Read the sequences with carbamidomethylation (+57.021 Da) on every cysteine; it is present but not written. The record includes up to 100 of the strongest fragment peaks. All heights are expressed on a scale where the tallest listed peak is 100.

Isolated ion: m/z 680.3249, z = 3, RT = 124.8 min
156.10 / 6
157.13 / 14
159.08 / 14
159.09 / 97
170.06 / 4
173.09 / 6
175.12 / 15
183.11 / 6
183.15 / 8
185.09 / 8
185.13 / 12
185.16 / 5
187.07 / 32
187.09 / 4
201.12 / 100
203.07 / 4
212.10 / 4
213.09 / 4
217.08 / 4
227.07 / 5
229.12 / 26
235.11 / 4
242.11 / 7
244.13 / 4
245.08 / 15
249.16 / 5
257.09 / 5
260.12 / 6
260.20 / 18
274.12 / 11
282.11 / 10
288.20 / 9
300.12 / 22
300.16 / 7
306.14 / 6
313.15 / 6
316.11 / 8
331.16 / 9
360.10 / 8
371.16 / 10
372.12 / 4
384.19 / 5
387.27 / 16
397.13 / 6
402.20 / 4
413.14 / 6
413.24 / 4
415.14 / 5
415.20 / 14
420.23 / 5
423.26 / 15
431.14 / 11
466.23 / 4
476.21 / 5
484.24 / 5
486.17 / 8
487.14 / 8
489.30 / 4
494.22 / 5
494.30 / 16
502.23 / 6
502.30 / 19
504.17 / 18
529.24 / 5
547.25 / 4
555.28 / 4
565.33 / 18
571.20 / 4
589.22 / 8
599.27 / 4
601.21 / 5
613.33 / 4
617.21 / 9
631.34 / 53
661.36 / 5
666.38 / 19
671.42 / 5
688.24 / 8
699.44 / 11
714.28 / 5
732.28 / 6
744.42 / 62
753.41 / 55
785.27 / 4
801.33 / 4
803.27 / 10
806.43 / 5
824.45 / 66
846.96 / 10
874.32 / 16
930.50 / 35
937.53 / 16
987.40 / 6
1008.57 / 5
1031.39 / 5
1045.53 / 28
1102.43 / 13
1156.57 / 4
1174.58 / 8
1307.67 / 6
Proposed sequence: DIWSDDPSDALASTAAYLK 0.99
PTMs: none | Monoisotopic mass: 2037.9531 Da | Mass error: -0.1 ppm | Bond coverage: 13 of 18 | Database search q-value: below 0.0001 | Protein's organism: Ruegeria pomeroyi | Precursor neutral mass: 2037.953 Da | Order not fixed by the main ion series: D1-I2, P7-D9, L18-K19
Fragment ions:
- y2+, 260.20
- y3+, 423.26
- y4+, 494.30
- y5+, 565.33
- y6+, 666.38
- y7+, 753.41
- y8+, 824.45
- y9+, 937.53
- y10+, 1008.57
- y13+, 1307.67
- b2+, 229.12
- b3+, 415.20
- b4+, 502.23
- b6+, 732.28
- b9+, 1031.39
- b10+, 1102.43
- y8-H2O+, 806.43
- a2+, 201.12
- int(AL-CO), 157.13
- int(AS), 159.08
- int(TA), 173.09
- int(PS), 185.09
- int(AL), 185.13
- int(SD), 203.07
- int(DP), 213.09
- int(AY), 235.11
- int(AST-H2O), 242.11
- int(TAA), 244.13
- int(AST), 260.12
- int(WS), 274.12
- int(DPS-H2O), 282.11
- int(DPS), 300.12
- int(DAL), 300.16
- int(AAY), 306.14
- int(ASTA), 331.16
- int(PSDA), 371.16
- int(SDDP), 415.14
- int(PSDAL), 484.24
- int(WSDD), 504.17
- int(PSDALA), 555.28
- imm(W), 159.09
Looks chimeric with: ADEDWLEDVLR (2+), giving y1+ 175.12, b2+ 187.07, y2+ 288.20, b3+ 316.11, y3+ 387.27, b4+ 431.14, y4+ 502.30, y5+ 631.34, y6+ 744.42, y7+ 930.50, y8+ 1045.53

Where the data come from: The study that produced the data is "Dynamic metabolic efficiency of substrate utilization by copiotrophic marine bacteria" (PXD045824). The study's record names Alteromonas macleodii and Ruegeria pomeroyi DSS-3. Sample conditions: strain: DSS-3; material: cells; medium: acetate. Proteins were subjected to digestion with trypsin. MS/MS acquired on Orbitrap Fusion.